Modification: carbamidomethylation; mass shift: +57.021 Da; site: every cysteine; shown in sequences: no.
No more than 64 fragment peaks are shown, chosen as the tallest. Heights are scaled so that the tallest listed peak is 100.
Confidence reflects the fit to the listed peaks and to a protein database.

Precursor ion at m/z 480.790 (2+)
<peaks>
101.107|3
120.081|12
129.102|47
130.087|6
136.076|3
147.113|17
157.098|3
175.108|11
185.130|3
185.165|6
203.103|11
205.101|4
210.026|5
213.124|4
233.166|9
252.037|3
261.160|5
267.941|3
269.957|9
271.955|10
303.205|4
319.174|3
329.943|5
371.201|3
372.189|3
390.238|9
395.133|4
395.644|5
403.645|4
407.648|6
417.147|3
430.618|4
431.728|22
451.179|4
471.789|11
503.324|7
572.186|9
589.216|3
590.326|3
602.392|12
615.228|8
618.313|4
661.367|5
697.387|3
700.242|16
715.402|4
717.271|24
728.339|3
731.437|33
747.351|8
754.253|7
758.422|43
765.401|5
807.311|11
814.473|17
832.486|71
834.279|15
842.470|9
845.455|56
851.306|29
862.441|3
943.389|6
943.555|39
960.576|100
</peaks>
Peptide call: KTEVISGVK
Confidence in the match: 99%
Next best: -
Mods: none
Molecular formula: C42H77N11O14
Calculated monoisotopic mass: 959.5651 Da
Matched intensity: 43%
Backbone bonds with an ion: 8 of 8
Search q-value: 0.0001
Neutral mass: 959.565 Da
Residues the ladder does not order: none
Fragment ions: 147.113 is y1, 303.205 is y3, 390.238 is y4, 503.324 is y5, 602.392 is y6, 731.437 is y7, 832.486 is y8, 715.402 is b7, 814.473 is b8, 129.102 is y1-H2O, 130.087 is y1-NH3, 213.124 is b2-NH3, 697.387 is b7-H2O, 101.107 is a1, 471.789 is parent-H2O++, 960.576 is parent

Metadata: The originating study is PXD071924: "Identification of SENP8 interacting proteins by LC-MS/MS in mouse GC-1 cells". Source species: Mus musculus. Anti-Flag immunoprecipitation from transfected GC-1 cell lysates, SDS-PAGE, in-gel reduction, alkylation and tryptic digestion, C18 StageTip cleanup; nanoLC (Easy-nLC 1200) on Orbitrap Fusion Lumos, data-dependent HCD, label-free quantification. Experimental condition: strain: GC-1 spermatogonial cell line; material: cell lysate; extract: anti-Flag immunoprecipitation, in-gel digest. enzyme=trypsin. Data acquired on Orbitrap Fusion Lumos. Fragments with a clear isotope pattern were recalculated as singly charged ions.